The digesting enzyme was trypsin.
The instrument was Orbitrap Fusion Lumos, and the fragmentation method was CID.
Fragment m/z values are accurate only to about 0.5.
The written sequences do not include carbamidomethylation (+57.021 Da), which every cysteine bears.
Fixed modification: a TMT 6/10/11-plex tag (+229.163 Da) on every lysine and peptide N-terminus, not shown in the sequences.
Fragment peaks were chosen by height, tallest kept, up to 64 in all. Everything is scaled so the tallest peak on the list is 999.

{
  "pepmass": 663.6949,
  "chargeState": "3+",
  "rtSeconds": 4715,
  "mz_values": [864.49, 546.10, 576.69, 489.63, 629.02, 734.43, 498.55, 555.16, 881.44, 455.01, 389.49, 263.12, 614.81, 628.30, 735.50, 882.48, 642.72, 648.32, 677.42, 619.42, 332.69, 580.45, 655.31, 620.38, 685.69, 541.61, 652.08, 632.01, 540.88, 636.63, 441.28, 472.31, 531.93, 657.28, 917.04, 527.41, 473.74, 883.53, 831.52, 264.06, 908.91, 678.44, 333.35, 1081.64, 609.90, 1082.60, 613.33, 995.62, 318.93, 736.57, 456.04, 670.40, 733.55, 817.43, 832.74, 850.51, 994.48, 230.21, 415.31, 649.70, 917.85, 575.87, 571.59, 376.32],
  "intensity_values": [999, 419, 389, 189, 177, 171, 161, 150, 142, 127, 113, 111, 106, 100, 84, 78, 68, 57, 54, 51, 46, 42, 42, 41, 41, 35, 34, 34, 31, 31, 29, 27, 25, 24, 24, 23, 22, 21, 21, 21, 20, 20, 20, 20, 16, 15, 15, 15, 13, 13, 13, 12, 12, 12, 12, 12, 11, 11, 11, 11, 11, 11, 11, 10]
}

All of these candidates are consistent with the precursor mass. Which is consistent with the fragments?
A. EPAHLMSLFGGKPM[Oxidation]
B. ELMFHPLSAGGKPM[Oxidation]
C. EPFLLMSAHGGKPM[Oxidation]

A - EPAHLMSLFGGKPM[Oxidation].

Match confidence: confident
Identified fragments: y2 at 263.12, b4^2 at 332.69, b5^2 at 389.49, y6^2 at 441.28, b6^2 at 455.01, b7^2 at 498.55, b3 at 527.41, y8^2 at 541.61, b8-18^2 at 546.10, b8^2 at 555.16, b12^3 at 576.69, b9-18^2 at 619.42, b9^2 at 628.30, y4 at 677.42, y4 isotope at 678.44, y5 at 734.43, y5 isotope at 735.50, y6 at 881.44, y6 isotope at 882.48, y8 at 1081.64, y8 isotope at 1082.60